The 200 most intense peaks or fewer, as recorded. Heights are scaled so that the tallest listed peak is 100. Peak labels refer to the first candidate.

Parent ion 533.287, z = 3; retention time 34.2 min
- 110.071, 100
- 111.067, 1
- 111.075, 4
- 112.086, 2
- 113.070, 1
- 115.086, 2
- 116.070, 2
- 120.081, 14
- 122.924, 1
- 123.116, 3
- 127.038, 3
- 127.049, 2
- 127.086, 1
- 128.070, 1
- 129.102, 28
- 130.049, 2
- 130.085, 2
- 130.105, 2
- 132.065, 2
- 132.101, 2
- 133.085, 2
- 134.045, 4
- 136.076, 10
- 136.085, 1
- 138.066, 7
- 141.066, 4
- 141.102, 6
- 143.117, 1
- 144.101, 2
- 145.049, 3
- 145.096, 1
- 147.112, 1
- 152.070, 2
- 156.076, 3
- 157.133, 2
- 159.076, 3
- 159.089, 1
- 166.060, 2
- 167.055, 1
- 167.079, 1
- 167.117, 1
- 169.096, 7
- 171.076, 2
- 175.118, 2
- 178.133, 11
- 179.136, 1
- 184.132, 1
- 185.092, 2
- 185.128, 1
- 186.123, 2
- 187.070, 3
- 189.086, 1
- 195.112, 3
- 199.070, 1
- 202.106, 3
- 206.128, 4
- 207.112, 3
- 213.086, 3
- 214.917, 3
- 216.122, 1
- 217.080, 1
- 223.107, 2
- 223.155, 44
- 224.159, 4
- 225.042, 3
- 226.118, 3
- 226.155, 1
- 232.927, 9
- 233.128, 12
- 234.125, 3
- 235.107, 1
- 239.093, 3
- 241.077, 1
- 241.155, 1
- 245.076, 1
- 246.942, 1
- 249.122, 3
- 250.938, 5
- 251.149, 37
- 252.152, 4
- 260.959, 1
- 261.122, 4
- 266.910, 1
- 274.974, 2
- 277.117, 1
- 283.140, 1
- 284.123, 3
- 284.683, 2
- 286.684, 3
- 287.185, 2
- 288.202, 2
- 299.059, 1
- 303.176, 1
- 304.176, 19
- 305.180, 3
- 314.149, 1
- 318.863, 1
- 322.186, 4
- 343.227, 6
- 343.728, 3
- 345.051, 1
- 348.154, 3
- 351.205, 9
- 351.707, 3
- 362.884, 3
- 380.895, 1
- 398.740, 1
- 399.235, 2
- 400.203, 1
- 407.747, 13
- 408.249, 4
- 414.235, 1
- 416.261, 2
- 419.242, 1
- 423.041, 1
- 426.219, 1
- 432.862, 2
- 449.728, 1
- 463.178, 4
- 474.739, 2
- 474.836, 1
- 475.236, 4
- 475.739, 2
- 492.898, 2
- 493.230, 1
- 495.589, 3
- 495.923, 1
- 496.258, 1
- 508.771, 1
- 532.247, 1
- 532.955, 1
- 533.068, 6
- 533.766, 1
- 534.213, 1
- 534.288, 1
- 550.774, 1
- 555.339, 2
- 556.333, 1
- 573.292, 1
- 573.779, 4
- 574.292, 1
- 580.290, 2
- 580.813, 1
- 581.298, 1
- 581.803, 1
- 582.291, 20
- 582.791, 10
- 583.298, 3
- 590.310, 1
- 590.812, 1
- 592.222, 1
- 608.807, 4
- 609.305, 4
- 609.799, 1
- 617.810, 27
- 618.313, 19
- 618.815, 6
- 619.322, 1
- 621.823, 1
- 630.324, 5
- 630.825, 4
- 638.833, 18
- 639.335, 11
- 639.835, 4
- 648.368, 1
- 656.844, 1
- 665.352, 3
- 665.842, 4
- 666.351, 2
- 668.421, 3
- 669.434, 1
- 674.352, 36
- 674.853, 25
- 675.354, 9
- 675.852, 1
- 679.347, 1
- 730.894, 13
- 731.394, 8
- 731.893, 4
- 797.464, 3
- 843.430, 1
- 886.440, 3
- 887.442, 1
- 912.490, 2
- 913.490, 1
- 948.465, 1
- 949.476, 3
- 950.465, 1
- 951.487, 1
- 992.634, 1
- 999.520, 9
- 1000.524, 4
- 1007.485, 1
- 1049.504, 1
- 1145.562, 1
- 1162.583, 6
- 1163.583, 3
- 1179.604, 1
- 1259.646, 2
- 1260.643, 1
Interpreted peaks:
132.101	y(1) +L
288.202	y(2) +R
416.261	y(3) +Q
286.684	y(4)(2+) +R
343.227	y(5)(2+) +L
407.747	y(6)(2+) +E
508.771	y(8)(2+) +SD
1179.604	y(9) +Y
590.310	y(9)(2+)
638.833	y(10)(2+) +P
674.352	y(11)(2+) +A
730.894	y(12)(2+) +L
251.149	b(2) +HL
322.186	b(3) +A
419.242	b(4) +P
399.235	y(3)-NH3
555.339	y(4)-NH3
668.421	y(5)-NH3
797.464	y(6)-NH3
398.740	y(6)-H2O(2+)
912.490	y(7)-NH3
999.520	y(8)-NH3
1162.583	y(9)-NH3
630.324	y(10)-NH3(2+)
665.352	y(11)-H2O(2+)
665.842	y(11)-NH3(2+)
304.176	b(3)-H2O
223.155	a(2)
141.102	int. AP-CO
157.133	int. LA-CO
169.096	int. AP
185.128	int. LA
217.080	int. DE-CO
233.128	int. PY-CO
245.076	int. DE
261.122	int. PY
348.154	int. PYS
463.178	int. PYSD
592.222	int. PYSDE
110.071	imm(H)
112.086	imm(R-NH3)
136.076	imm(Y)
111.075	imm(H) 13C
224.159	a(2) 13C
252.152	b(2) 13C
287.185	y(4)(2+) 13C
305.180	b(3)-H2O 13C
343.728	y(5)(2+) 13C
408.249	y(6)(2+) 13C
590.812	y(9)(2+) 13C
630.825	y(10)-NH3(2+) 13C
639.335	y(10)(2+) 13C
639.835	y(10)(2+) 13C2
674.853	y(11)(2+) 13C
675.354	y(11)(2+) 13C2
675.852	y(11)(2+) 13C3
731.394	y(12)(2+) 13C
731.893	y(12)(2+) 13C2
913.490	y(7)-NH3 13C
1000.524	y(8)-NH3 13C
1163.583	y(9)-NH3 13C
Matches:
1) HLAPYSDELRQRL, probability 99%
PTMs: none
Chemical formula: C70H112N22O21
Theoretical neutral mass: 1596.8372 Da
Backbone bonds with an ion: 11 of 12
From protein: Apolipoprotein A-I (APOA1, P02647)
Observed mass: 1596.839 Da
Residues the ladder does not order: S6-D7

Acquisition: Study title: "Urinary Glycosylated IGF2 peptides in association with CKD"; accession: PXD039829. The sample derives from Homo sapiens. Conditions of this sample: material: urine; method: CE-MS/MS, Orbitrap Velos, positive mode, HCD. The experiment did not involve protease digestion of the sample.